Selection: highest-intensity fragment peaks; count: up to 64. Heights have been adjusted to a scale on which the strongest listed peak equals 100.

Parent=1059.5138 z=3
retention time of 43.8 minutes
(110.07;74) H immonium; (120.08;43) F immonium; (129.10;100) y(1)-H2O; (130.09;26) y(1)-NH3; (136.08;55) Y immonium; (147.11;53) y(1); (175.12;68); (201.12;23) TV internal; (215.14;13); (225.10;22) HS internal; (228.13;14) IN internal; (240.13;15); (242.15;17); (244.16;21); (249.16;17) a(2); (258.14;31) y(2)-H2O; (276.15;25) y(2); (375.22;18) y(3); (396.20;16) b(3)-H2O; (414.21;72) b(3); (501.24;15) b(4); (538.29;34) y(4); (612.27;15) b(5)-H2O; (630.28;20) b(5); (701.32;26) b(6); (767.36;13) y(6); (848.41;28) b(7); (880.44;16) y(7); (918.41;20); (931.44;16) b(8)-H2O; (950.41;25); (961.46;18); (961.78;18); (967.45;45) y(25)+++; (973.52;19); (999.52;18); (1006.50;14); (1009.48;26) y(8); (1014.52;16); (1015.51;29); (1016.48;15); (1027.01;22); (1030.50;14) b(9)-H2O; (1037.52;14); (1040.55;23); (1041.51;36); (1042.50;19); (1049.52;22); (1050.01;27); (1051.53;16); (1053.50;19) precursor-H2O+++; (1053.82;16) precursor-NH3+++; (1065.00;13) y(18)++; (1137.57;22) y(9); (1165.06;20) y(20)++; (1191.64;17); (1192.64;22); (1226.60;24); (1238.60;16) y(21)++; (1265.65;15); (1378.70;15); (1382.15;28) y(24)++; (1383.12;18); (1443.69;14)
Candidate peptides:
1. LYHSEAFTVNFGDTEEAKKQ[+0.9840]INDYVEK, 0.98
Modified residues: deamidation on Q20
Formula: C142H210N34O49
Theoretical neutral mass: 3175.4986 Da
Explained intensity: 61%
Bonds covered: 15 of 26
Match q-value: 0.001
Source protein: Alpha-1-antitrypsin (SERPINA1, P01009)
Taxon: Homo sapiens
Measured neutral mass: 3175.520 Da
Residues the ladder does not order: L1-Y2, T8-V9, N10-K18, N22-D23

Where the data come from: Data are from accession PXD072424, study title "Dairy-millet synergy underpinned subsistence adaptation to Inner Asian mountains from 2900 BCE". Species of origin: Homo sapiens. Sample details: material: dental calculus; extract: EDTA demineralization, FASP tryptic digest. Proteolysis was carried out with trypsin. What were the spectra measured on? Q Exactive HF.